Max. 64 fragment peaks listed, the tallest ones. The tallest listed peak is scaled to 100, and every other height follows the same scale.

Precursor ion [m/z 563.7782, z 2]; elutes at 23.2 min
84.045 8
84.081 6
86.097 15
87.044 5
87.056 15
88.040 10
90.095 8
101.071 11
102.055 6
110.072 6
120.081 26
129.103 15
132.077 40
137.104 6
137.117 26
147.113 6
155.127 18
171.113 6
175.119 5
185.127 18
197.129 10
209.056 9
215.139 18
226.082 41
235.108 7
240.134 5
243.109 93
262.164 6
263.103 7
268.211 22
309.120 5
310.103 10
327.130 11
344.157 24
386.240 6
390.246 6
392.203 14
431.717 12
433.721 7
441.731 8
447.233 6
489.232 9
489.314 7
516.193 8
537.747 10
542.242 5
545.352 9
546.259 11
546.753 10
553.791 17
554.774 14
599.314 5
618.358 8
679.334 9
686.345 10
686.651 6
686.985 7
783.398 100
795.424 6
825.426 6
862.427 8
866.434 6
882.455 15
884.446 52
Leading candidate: NQTPSSEDLK[+8.0142]
Assignment confidence: 99%
Calculated mass: 1125.5393 Da
Error: +2.2 ppm
Share of listed intensity explained: 56%
From protein: Trehalase (Treh, Q9W2M2)
Precursor neutral mass: 1125.542 Da
Identified fragments: 783.398 (y7), 243.109 (b2), 884.446 (y8), 226.082 (b2-NH3), 137.117 (y1-H2O), 344.157 (b3), 268.211 (y2), 155.127 (y1), 86.097 (immonium L/I), 87.056 (a1), 554.774 (precursor-H2O^2+), 392.203 (y7^2+), 327.130 (b3-NH3), 101.071 (immonium Q), 88.040 (immonium D), 686.345 (y6), 516.193 (internal-PSSED), 84.045 (immonium E-H2O), 433.721 (y8-H2O^2+), 102.055 (immonium E), 866.434 (y8-H2O), 599.314 (y5)

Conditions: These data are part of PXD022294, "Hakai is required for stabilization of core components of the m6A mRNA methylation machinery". Organism(s): Drosophila melanogaster. Experimental condition: strain: S2R+; material: cells; silac mix: Hakai knockdown (heavy) vs lacZ control knockdown (light), forward. Digestion: trypsin. Note that the data were acquired on Q Exactive Plus with HCD fragmentation.